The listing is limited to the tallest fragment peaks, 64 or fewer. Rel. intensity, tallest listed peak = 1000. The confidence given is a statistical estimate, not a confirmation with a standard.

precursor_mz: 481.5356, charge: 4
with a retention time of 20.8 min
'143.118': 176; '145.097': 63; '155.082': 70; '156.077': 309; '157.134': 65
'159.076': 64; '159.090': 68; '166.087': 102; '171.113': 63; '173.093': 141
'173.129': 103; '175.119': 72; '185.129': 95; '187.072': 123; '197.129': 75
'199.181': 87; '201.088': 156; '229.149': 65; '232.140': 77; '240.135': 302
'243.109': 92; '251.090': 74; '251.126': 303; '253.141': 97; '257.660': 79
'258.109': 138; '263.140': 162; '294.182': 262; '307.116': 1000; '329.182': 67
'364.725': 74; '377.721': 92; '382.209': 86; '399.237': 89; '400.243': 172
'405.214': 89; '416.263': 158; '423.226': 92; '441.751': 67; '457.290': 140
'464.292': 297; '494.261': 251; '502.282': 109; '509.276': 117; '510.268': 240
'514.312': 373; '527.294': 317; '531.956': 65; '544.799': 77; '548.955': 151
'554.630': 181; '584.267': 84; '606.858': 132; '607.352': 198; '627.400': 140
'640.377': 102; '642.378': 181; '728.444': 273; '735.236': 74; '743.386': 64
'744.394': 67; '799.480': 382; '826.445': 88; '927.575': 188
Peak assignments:
ion	m/z
y8+	799.480
y5+	514.312
b5+	527.294
y9++	464.292
y7+	728.444
b5-NH3+	510.268
y9+	927.575
y13++	642.378
y8++	400.243
y4+	457.290
y6+	627.400
ADA internal	258.109
y12++	606.858
b6+	640.377
b4+	399.237
b8-NH3++	405.214
b8+	826.445
b4-NH3+	382.209
y5++	257.660
y2+	232.140
y7++	364.725
y1+	175.119
y4++	229.149
Rank 1: KGVNQLADAVKATLGPKGR [confident]
Modified residues: none
Formula: C83H147N27O25
Share of listed intensity explained: 39%
Source protein: Chaperonin GroEL (groEL, A0A0K2G9S5)
Species: Nitrospira moscoviensis
Neutral mass: 1922.113 Da
Stretches of unproven order: K1-N4, A9-V10, P16-K17

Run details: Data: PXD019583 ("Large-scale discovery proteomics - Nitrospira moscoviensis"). The sample under study is from Nitrospira moscoviensis. Digestion: chymotrypsin. Recorded on Q Exactive.